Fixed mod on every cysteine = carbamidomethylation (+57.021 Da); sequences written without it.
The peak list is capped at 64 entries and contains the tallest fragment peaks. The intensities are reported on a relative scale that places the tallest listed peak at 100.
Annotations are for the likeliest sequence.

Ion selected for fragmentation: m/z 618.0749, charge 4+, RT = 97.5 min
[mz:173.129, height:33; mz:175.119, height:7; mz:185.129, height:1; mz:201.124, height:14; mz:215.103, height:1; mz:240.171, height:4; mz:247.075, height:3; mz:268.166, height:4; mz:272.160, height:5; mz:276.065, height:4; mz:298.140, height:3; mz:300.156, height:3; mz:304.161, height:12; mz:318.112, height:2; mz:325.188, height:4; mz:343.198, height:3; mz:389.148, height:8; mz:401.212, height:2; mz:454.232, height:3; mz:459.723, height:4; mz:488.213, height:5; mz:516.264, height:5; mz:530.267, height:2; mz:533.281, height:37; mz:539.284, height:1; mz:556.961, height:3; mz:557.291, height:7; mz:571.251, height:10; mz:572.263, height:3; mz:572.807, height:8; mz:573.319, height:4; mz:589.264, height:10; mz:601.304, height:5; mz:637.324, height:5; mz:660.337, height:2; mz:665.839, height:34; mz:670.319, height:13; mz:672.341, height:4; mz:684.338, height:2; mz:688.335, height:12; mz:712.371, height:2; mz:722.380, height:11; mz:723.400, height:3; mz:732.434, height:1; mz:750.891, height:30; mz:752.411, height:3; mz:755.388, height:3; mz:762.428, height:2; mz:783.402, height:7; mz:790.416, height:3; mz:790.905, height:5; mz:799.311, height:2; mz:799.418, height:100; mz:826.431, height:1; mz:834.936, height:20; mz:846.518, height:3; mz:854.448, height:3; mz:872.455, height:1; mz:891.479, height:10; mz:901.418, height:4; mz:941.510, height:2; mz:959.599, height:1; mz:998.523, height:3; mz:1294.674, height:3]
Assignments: 175.119 (y1+ +R) | 304.161 (y2+ +E) | 459.723 (y8++) | 516.264 (y9++ +I) | 572.807 (y10++ +I) | 637.324 (y11++ +E) | 665.839 (y12++ +G) | 722.380 (y13++ +I) | 750.891 (y14++ +G) | 799.418 (y15++ +P) | 533.281 (y15+++) | 834.936 (y16++ +A) | 556.961 (y16+++) | 891.479 (y17++ +L) | 998.523 (y19++ +DV) | 201.124 (b2+ +TV) | 272.160 (b3+ +A) | 343.198 (b4+ +A) | 589.264 (b6+ +MD) | 688.335 (b7+ +V) | 872.455 (b9+ +LA) | 901.418 (y8-NH3+) | 790.416 (y15-H2O++) | 790.905 (y15-NH3++) | 826.431 (y16-NH3++) | 325.188 (b4-H2O+) | 571.251 (b6-H2O+) | 670.319 (b7-H2O+) | 783.402 (b8-H2O+) | 854.448 (b9-H2O+) | 173.129 (a2+) | 660.337 (a7+) | 185.129 (int. LA) | 215.103 (int. DV) | 247.075 (int. MD) | 268.166 (int. PGI) | 300.156 (int. IGE) | 318.112 (int. AMD) | 389.148 (int. AAMD) | 454.232 (int. PGIGE)
Possible peptides:
1. TVAAMDVLAPGIGEIIGGSQREER (prob. 99%)
Intensity explained: 86%
Bond coverage: 17 of 23
Observed mass: 2468.270 Da
Order not fixed by the main ion series: T1-V2, G17-E22

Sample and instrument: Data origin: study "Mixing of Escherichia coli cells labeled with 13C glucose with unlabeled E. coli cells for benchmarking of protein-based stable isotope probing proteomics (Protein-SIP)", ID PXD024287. Organism of origin: Escherichia coli. Conditions of this sample: strain: K-12; material: cell pellet; medium: M9 minimal medium with glucose. The protease here was trypsin. Precursors were fragmented using HCD; instrument: Q Exactive Plus.